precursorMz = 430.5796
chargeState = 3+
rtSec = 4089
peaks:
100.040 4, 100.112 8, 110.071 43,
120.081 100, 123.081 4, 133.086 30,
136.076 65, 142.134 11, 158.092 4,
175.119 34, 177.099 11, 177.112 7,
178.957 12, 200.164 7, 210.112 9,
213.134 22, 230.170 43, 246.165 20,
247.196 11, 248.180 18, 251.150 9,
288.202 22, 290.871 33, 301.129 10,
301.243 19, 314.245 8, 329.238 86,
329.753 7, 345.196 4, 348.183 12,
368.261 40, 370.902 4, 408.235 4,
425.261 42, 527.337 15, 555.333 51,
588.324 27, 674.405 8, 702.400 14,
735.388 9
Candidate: [TMT6plex]-VPEFYHLR - secure
Chemical formula: C59[13C]4H93N14[15N]O14; Monoisotopic mass: 1288.7131 Da; Matched intensity: 71%; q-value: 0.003; Protein: ubiquitinyl hydrolase 1 (PF3D7_1408700, Q8IM09); Protein positions: 1068-1075
Assigned peaks:
* 110.071 = H immonium
* 120.081 = F immonium
* 136.076 = Y immonium
* 158.092 = y1-NH3
* 175.119 = y1
* 213.134 = y3^2+
* 230.170 = cleaved tag
* 251.150 = internal HL
* 288.202 = y2
* 301.129 = internal YH
* 301.243 = a1
* 329.238 = b1
* 408.235 = y3-NH3
* 425.261 = y3
* 527.337 = a3
* 555.333 = b3
* 588.324 = y4
* 674.405 = a4
* 702.400 = b4
* 735.388 = y5

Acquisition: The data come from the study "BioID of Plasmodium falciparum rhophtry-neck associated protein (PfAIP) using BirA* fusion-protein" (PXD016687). The sample derives from Plasmodium falciparum. Experimental condition: material: schizont-infected erythrocytes; genotype: PfAIP-2xFKBP-GFP with mCherry-FRB-BirA* ligase; extract: streptavidin enrichment of biotinylated proteins; method: TMT labelling, nanoLC-MS/MS Q Exactive Plus, positive DDA; mixed samples: rapalog-treated and untreated. The sample was digested using trypsin.